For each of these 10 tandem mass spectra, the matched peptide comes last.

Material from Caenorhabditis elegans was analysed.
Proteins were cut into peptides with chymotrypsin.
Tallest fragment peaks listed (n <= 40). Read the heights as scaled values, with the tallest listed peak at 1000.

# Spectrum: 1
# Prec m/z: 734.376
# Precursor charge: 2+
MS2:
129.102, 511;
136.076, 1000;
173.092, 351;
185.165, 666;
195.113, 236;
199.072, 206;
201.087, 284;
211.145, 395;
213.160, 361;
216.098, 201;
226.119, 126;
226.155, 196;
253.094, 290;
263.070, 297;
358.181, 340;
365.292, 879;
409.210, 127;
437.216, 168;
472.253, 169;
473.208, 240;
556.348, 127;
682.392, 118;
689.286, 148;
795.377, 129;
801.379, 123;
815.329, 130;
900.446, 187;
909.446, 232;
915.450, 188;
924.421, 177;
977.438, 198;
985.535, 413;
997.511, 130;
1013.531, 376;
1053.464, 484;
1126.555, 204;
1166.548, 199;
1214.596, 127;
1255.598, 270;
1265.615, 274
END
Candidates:
- VLEEADRSIHDAL (prob. 99%)
Elemental formula: C62H102N18O23
Matched peaks: a(2) (185.165), b(2) (213.160), y(4)-H2O (437.216), DRSI internal (472.253), b(8) (900.446), y(8)-NH3 (909.446), a(9) (985.535), y(9) (997.511), b(9) (1013.531), y(10) (1126.555), y(11) (1255.598), b(11) (1265.615)

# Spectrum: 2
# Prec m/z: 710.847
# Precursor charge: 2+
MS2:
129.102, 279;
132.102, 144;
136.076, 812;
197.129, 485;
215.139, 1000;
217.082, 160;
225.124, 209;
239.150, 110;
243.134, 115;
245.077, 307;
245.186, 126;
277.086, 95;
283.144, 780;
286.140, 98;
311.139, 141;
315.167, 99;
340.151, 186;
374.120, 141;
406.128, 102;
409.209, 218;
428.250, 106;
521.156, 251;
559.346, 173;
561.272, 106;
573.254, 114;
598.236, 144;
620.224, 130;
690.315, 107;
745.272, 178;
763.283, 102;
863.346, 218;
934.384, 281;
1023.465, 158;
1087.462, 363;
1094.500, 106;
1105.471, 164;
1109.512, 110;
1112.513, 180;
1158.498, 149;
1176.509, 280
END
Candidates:
- EIDEEM(+15.99)VKDAIL (prob. 99%)
Elemental formula: C60H101N13O24S
Matched peaks: y(1) (132.102), a(2) (215.139), b(2)-H2O (225.124), b(2) (243.134), y(2) (245.186), KDA internal (315.167), b(3)-H2O (340.151), DEE internal (374.120), EEM(+15.99) internal (406.128), KDAI internal (428.250), DEEM(+15.99) internal (521.156), y(5) (559.346), b(5)-H2O (598.236), b(6)-H2O (745.272), b(6) (763.283), b(9)-H2O (1087.462), b(9) (1105.471), b(10)-CH4SO (1112.513), b(10)-H2O (1158.498), b(10) (1176.509)

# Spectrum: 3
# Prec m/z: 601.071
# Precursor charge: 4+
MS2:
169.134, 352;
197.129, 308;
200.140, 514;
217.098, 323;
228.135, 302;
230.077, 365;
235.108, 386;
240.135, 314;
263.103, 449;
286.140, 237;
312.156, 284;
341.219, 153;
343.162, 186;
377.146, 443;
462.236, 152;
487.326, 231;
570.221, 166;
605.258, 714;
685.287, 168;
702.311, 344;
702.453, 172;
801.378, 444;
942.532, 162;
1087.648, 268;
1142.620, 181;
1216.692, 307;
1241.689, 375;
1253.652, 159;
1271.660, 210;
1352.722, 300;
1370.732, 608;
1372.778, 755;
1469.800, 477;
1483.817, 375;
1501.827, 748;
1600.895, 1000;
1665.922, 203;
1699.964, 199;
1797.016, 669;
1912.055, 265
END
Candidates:
- FDNIDPVVEGVEKQESKKQVL (prob. 99%)
Elemental formula: C106H173N27O36
Matched peaks: PV-CO internal (169.134), PV internal (197.129), NI-CO internal (200.140), NI internal (228.135), DN internal (230.077), a(2) (235.108), b(2) (263.103), VEG internal (286.140), DPV internal (312.156), y(3)-H2O (341.219), DNI internal (343.162), b(3) (377.146), y(4) (487.326), b(5) (605.258), b(6)-NH3 (685.287), b(6) (702.311), y(6) (702.453), b(7) (801.378), y(8)-NH3 (942.532), y(9) (1087.648), y(10) (1216.692), y(12) (1372.778), y(13)-H2O (1483.817), y(13) (1501.827), y(14) (1600.895), y(15) (1699.964), y(16) (1797.016), y(17) (1912.055)

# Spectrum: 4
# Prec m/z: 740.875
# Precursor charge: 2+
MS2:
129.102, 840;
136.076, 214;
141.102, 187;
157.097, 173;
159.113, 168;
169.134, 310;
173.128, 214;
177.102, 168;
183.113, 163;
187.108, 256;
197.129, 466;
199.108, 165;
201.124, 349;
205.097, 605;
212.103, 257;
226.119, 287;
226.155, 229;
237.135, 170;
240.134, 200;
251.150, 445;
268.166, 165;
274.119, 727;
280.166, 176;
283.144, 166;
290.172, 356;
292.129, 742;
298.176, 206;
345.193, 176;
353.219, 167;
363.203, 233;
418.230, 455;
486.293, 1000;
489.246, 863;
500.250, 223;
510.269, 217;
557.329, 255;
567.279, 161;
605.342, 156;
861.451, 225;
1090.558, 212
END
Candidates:
- FGSVTQTATVHLGY (prob. 90%)
Elemental formula: C67H101N17O21
Matched peaks: immonium Y (136.076), a(2) (177.102), b(2) (205.097), b(3)-H2O (274.119), b(3) (292.129), y(4) (489.246), y(8) (861.451), y(10) (1090.558)

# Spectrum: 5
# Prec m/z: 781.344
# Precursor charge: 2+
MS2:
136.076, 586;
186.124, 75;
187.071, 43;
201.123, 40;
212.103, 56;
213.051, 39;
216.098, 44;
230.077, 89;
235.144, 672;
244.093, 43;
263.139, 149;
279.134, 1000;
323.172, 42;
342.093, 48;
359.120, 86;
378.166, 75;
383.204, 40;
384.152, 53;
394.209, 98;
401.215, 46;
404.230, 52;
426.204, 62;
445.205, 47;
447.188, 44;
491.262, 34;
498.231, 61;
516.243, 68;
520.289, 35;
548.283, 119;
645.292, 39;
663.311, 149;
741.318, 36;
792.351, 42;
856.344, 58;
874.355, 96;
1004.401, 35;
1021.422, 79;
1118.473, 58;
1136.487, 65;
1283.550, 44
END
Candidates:
- YVDNEDGSGKAFPY (prob. 90%)
Elemental formula: C70H96N16O25
Matched peaks: immonium Y (136.076), GK internal (186.124), NE-CO internal (216.098), DN internal (230.077), a(2) (235.144), NE internal (244.093), b(2) (263.139), y(2) (279.134), DNE internal (359.120), b(3) (378.166), GKAF internal (404.230), y(3) (426.204), b(11)-H2O (1118.473), b(11) (1136.487), b(12) (1283.550)

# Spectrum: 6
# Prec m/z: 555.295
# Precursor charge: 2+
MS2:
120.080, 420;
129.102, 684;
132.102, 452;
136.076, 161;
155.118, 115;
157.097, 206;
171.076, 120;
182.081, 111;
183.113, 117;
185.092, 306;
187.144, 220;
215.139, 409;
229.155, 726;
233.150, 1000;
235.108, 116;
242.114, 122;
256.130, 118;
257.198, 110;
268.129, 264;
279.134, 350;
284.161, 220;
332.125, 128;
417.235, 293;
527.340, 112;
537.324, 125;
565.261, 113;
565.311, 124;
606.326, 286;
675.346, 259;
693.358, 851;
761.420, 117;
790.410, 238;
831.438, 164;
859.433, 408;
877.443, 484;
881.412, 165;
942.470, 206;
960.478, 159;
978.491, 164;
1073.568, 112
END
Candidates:
- KKDSFSPSTL (prob. 99%)
Elemental formula: C49H80N12O17
Matched peaks: immonium F (120.080), y(1) (132.102), SP-CO internal (157.097), SP internal (185.092), y(2)-H2O (215.139), y(2) (233.150), SF internal (235.108), b(2) (257.198), y(4) (417.235), b(5) (606.326), b(6)-H2O (675.346), b(6) (693.358), b(7) (790.410), b(8)-H2O (859.433), b(8) (877.443), b(9)-H2O (960.478), b(9) (978.491)

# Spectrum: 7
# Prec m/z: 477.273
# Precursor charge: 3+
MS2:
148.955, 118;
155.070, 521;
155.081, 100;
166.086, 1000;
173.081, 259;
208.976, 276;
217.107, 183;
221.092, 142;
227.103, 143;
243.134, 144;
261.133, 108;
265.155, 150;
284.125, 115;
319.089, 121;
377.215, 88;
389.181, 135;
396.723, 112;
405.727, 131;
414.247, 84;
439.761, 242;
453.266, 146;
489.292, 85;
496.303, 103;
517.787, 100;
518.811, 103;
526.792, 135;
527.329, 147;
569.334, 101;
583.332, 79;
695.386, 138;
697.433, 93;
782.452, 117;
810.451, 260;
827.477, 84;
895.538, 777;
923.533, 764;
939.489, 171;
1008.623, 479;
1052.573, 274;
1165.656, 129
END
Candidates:
- REKLGPELLEVF (prob. 99%)
Elemental formula: C66H108N16O19
Matched peaks: y(1) (166.086), y(2) (265.155), GPE internal (284.125), b(7)-H2O 2+ (396.723), b(7) 2+ (405.727), b(3) (414.247), b(8)-H2O 2+ (453.266), b(9) 2+ (518.811), b(4) (527.329), b(10) 2+ (583.332), a(7) (782.452), b(7) (810.451), a(8) (895.538), b(8) (923.533), b(10) (1165.656)

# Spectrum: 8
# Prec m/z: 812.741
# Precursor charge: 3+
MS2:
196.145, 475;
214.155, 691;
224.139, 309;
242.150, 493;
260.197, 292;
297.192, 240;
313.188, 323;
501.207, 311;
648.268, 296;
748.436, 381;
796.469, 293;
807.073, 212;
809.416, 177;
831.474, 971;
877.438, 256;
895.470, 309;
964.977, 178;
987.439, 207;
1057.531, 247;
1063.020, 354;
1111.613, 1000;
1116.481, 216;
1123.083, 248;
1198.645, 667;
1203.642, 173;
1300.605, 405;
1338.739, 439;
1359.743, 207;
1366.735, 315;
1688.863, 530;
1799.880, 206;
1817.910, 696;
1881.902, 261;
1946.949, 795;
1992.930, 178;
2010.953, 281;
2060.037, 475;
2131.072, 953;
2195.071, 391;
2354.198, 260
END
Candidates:
- QLALEEAEERKEDM(+15.99)PITRVY (prob. 90%)
Elemental formula: C104H170N28O37S
Matched peaks: a(2) (214.155), b(2)-H2O (224.139), b(2) (242.150), b(3) (313.188), y(6) (748.436), parent-NH3 3+ (807.073), y(7)-CH4SO (831.474), y(7) (895.470), y(10)-CH4SO (1203.642), y(11)-CH4SO (1359.743), y(14)-CH4SO (1688.863), y(15)-CH4SO (1817.910), y(15) (1881.902), y(16)-CH4SO (1946.949), y(16)-H2O (1992.930), y(16) (2010.953), y(17)-CH4SO (2060.037), y(18)-CH4SO (2131.072), y(18) (2195.071)

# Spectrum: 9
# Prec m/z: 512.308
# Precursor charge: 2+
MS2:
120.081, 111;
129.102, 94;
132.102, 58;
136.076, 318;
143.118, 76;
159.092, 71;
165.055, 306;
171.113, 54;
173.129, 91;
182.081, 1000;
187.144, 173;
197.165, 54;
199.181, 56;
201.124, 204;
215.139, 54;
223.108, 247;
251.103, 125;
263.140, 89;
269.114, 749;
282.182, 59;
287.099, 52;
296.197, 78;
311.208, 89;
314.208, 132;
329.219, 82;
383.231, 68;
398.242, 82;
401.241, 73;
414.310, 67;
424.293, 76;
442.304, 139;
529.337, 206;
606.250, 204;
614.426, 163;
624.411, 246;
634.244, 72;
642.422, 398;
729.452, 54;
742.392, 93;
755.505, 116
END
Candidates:
- KSIISIISY (prob. 99%)
Elemental formula: C48H82N10O14
Matched peaks: immonium Y (136.076), SI-CO internal (173.129), y(1) (182.081), SI internal (201.124), y(2)-H2O (251.103), y(2) (269.114), SII-H2O internal (296.197), b(3)-H2O (311.208), SII internal (314.208), b(3) (329.219), SIIS internal (401.241), a(4) (414.310), b(4)-H2O (424.293), b(4) (442.304), b(5) (529.337), a(6) (614.426), b(6)-H2O (624.411), b(6) (642.422), b(7) (755.505)

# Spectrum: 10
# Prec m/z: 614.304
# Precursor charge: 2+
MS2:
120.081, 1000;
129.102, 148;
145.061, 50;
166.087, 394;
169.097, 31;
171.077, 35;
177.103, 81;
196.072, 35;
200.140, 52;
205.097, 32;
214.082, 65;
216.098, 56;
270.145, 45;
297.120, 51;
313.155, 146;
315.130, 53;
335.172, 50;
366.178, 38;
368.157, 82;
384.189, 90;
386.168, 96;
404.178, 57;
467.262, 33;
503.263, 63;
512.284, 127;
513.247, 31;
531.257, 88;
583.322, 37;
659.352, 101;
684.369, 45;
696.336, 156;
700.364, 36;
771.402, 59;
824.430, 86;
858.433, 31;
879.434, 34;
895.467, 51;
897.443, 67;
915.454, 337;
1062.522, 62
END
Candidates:
- GSSTAKPATGGFF (prob. 99%)
Elemental formula: C55H82N14O18
Matched peaks: immonium F (120.081), b(2) (145.061), y(1) (166.087), PA internal (169.097), GF-CO internal (177.103), AK internal (200.140), GF internal (205.097), b(3)-H2O (214.082), TGG internal (216.098), PAT internal (270.145), y(2) (313.155), b(4)-H2O (315.130), PATGG internal (384.189), b(5)-H2O (386.168), b(5) (404.178), PATGGF internal (531.257), y(7) (696.336), b(8) (700.364), y(8) (824.430), b(10) (858.433), y(9) (895.467), b(11)-H2O (897.443), b(11) (915.454), b(12) (1062.522)